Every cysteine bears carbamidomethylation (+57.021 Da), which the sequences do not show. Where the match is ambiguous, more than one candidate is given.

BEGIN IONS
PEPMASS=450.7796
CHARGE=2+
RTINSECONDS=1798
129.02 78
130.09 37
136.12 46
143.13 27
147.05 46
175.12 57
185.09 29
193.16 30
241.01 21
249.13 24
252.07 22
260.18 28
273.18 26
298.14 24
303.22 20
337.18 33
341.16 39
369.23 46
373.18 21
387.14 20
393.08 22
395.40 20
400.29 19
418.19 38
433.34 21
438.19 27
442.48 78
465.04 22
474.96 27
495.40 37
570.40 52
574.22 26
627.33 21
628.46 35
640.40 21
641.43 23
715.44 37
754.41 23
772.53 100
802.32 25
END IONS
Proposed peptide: KGSPISALK (almost certain, 99%)
Modifications: none; Chemical formula: C40H73N11O12; Monoisotopic mass: 899.5440 Da; Explained intensity: 38%; Precursor neutral mass: 899.545 Da; Order not shown by the fragments: P4-I5
Peaks accounted for: 129.02: y1-H2O; 147.05: y1; 260.18: y2; 273.18: b3; 400.29: y4-H2O; 418.19: y4; 570.40: b6; 628.46: y6; 641.43: b7; 715.44: y7; 754.41: b8; 772.53: y8

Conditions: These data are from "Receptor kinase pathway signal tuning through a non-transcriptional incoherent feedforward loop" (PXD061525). The specimen is from Arabidopsis thaliana. Recorded for this sample: treatment: CLE45 peptide; material: roots; dose: 20 nM; time: 3 h treatment; extract: anti-GFP immunoprecipitate, gel lane 15-250 kDa. Enzyme: trypsin. The instrument in this experiment was Orbitrap Fusion. Low-resolution MS/MS; allow 0.5 m/z on fragment masses.